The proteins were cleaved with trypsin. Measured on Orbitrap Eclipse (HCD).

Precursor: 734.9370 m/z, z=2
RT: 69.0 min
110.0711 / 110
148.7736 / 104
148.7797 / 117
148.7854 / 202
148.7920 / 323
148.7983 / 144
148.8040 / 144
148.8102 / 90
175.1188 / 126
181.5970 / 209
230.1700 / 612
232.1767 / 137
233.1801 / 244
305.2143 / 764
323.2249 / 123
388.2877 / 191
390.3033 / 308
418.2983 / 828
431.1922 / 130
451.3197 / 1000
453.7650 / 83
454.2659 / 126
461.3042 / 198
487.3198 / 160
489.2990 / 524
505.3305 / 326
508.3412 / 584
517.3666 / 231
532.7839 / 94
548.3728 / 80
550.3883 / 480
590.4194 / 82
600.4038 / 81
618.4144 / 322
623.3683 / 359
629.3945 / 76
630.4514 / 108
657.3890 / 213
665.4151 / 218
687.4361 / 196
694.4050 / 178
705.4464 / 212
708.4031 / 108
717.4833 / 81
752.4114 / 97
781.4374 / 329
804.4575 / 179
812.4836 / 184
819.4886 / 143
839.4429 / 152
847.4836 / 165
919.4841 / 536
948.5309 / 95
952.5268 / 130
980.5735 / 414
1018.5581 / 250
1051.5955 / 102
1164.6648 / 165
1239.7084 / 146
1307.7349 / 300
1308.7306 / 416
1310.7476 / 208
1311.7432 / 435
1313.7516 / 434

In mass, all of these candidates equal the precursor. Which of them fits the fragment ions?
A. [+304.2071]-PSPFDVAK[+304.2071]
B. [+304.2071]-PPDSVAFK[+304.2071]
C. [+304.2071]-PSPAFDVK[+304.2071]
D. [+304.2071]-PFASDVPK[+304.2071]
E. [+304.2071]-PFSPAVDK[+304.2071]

Choice C ([+304.2071]-PSPAFDVK[+304.2071]). b and y ions matched: 4 for A, 2 for B, 10 for C, 3 for D and 4 for E.

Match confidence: firm
Marked peaks:
- y1+, 451.3197
- y2+, 550.3883
- y3+, 665.4151
- y4+, 812.4836
- y6+, 980.5735
- b2+, 489.2990
- b4+, 657.3890
- b5+, 804.4575
- b6+, 919.4841
- b7+, 1018.5581
- a2+, 461.3042
- a4+, 629.3945
- int. PAFD, 431.1922
- intact tag, 305.2143